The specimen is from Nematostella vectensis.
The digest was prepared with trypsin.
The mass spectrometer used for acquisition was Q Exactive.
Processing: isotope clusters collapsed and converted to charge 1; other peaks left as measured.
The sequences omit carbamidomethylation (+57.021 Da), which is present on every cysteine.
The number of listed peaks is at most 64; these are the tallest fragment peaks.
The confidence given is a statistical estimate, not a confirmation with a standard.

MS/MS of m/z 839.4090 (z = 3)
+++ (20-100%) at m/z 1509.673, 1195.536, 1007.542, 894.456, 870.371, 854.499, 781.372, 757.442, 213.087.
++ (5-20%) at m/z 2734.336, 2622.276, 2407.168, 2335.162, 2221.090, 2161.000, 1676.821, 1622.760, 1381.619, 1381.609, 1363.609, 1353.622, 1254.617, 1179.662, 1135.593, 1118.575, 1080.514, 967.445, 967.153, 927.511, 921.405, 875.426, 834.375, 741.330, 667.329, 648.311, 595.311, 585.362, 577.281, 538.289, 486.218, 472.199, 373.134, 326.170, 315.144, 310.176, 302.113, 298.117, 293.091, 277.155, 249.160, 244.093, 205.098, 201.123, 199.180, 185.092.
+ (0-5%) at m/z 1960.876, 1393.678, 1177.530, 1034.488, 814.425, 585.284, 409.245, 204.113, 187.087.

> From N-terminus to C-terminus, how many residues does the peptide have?
21 residues in total.

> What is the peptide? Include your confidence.
FGNDGLHEPLDWQLINEEVYK (almost certain)

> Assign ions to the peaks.
187.087 is b2-H2O, 205.098 is b2, 244.093 is int. NE, 302.113 is b3-NH3, 310.176 is y2, 315.144 is int. WQ, 326.170 is int. PLD, 373.134 is int. NEE, 409.245 is y3, 486.218 is int. INEE, 538.289 is y4, 667.329 is y5, 741.330 is b7, 781.372 is y6, 870.371 is b8, 894.456 is y7, 1007.542 is y8, 1080.514 is b10, 1118.575 is y9-NH3, 1135.593 is y9, 1177.530 is b11-H2O, 1195.536 is b11, 1353.622 is a12, 1363.609 is b12-H2O, 1381.619 is b12, 1509.673 is b13, 1622.760 is b14

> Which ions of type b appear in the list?
b2, b7, b8, b10, b11, b12, b13 and b14.

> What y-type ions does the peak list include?
y2, y3, y4, y5, y6, y7, y8 and y9.